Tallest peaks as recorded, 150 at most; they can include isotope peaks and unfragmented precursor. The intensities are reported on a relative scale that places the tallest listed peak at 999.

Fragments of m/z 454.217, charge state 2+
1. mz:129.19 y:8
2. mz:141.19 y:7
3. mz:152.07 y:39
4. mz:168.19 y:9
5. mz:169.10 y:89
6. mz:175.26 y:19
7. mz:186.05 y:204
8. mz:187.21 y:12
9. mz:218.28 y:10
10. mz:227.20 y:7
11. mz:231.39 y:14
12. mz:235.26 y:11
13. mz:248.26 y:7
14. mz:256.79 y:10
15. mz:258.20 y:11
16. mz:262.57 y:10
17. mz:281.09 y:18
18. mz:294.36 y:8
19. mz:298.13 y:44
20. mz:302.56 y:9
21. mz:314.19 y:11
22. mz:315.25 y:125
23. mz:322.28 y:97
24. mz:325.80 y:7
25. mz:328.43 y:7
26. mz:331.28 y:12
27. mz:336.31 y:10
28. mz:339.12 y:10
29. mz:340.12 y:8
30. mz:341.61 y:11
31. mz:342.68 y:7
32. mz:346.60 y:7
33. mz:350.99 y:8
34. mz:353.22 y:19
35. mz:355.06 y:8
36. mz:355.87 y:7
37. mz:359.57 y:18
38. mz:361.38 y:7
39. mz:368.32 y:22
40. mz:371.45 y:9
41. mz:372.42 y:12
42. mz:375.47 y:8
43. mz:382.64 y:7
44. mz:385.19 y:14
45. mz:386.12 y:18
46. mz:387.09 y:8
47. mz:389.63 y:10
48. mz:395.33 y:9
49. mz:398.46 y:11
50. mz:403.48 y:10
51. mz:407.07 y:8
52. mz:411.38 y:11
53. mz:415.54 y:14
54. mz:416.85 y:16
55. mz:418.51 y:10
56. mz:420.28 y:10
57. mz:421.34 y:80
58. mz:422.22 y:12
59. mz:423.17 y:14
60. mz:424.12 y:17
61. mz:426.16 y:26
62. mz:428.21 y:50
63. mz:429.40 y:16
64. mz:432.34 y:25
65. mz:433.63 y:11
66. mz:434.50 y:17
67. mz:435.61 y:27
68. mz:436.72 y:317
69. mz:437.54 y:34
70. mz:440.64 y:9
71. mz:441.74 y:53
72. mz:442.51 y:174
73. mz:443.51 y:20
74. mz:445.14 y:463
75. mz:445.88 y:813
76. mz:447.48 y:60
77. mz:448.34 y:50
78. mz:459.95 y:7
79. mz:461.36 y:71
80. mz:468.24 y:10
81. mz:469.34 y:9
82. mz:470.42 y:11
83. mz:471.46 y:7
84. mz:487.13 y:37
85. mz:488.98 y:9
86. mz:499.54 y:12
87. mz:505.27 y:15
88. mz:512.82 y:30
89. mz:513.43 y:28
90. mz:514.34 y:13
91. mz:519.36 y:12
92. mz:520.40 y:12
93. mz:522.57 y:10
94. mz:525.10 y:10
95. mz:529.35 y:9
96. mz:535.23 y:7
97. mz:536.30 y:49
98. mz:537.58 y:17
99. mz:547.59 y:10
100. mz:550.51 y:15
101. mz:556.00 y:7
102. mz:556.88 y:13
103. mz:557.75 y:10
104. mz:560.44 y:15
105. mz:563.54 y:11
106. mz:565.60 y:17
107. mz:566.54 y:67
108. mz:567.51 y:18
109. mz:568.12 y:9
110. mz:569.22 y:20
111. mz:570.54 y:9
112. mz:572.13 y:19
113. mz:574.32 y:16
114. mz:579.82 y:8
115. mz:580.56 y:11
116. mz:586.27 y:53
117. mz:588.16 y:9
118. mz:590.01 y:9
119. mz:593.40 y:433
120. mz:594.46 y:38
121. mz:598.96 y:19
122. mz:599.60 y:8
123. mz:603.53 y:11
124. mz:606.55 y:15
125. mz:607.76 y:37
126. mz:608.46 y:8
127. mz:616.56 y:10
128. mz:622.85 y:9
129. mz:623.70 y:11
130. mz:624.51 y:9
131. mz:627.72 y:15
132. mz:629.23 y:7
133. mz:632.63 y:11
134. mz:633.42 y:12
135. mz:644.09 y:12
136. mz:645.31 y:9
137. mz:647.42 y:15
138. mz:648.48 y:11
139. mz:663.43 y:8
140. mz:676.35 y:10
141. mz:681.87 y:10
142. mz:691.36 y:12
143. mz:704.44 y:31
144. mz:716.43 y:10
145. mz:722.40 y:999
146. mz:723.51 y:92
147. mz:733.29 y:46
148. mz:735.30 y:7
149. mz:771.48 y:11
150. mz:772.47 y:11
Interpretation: GQEGDVFR
Assignment confidence: secure, 99%
Lower-ranked matches: none in contention
Elemental formula: C38H58N12O14; Theoretical neutral mass: 906.4195 Da; Explained intensity: 47%; Bonds covered: 6 of 7; Neutral mass: 906.419 Da
Assigned peaks: y2 (322.28), y3 (421.34), y4 (536.30), y5 (593.40), y6 (722.40), b2 (186.05), b3 (315.25), b5 (487.13), b6 (586.27), b7 (733.29), y6-H2O (704.44), b2-NH3 (169.10), b3-NH3 (298.13), p-H2O++ (445.14), y3 isotope (422.22), y5 isotope (594.46), y6 isotope (723.51)

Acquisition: Species listed for the study: Bathymodiolus thermophilus and Bathymodiolus azoricus. The sample: material: gill tissue. Digest: trypsin. Fragment masses are of low resolution, good to about 0.5 m/z.